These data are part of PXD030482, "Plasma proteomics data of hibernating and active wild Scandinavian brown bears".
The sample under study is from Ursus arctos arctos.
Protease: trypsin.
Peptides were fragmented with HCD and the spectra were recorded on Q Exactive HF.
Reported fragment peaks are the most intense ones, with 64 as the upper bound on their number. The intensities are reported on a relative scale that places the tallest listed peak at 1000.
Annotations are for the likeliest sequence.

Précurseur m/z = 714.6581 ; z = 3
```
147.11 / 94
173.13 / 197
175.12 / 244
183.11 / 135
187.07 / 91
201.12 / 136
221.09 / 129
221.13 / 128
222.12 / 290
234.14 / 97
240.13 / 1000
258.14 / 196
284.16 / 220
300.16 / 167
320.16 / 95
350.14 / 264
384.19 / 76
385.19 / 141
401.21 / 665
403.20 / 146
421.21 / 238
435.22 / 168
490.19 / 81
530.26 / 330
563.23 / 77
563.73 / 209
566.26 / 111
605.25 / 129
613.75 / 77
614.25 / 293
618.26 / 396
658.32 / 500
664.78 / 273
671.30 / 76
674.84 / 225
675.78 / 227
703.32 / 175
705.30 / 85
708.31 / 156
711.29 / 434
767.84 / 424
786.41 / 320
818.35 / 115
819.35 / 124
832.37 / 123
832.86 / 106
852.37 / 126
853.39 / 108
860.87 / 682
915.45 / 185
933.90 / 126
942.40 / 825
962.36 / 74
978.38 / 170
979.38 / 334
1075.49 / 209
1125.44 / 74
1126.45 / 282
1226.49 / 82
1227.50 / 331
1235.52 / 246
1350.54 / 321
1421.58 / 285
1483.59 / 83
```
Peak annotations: y1 175.12, y3 401.21, y4 530.26, y5 658.32, y6 786.41, y7 915.45, y8 1075.49, y9 1235.52, y9(2+) 618.26, y10 1350.54, y10(2+) 675.78, y11 1421.58, y11(2+) 711.29, y12(2+) 767.84, y14(2+) 860.87, y15(2+) 942.40, y16(3+) 671.30, b2 258.14, b3 421.21, b10 1226.49, y3-NH3 384.19, b2-H2O 240.13, b3-H2O 403.20, precursor-H2O(3+) 708.31, internal GE 187.07, internal YG 221.09, internal GEL 300.16, internal YGE 350.14, b10 M+1 1227.50
Leading candidate: EKYGELADC[Carbamidomethyl]C[Carbamidomethyl]EKQEPER isolated at M+1 (high, 90%)
Calculated monoisotopic mass: 2139.9201 Da | Intensity explained: 64% | Backbone bonds with an ion: 14 of 16 | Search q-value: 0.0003 | Neutral mass: 2140.952 Da (M+1 peak) | Order taken from the database: G4-E5, P15-E16